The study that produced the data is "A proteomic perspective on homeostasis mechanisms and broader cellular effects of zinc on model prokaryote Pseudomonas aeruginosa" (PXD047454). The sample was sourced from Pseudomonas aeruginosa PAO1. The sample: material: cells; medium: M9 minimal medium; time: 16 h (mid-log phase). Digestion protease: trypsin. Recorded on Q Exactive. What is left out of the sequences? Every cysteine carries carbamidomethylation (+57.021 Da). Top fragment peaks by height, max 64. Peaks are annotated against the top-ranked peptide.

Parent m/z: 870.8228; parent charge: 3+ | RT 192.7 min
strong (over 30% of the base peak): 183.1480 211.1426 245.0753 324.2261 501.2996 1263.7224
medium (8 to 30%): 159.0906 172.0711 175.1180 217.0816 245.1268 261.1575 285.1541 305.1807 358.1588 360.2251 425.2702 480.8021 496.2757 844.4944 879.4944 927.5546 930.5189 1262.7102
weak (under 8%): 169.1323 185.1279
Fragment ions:
261.1575 → y2
360.2251 → y3
927.5546 → y8
1262.7102 → y11
879.4944 → y16++
245.0753 → b2
358.1588 → b3
217.0816 → a2
324.2261 → internal PII
425.2702 → internal PIIT
496.2757 → internal PIGLD
1263.7224 → y11 isotope
Proposed sequence: DEIAPIITPIGLDPTHPFPLLVNK (90%)
Monoisotopic mass: 2609.4469 Da
Precursor mass error: -0.1 ppm
Backbone bonds with an ion: 7 of 23
From protein: Polyphosphate kinase (ppk, P0DP44)
Location: 132-155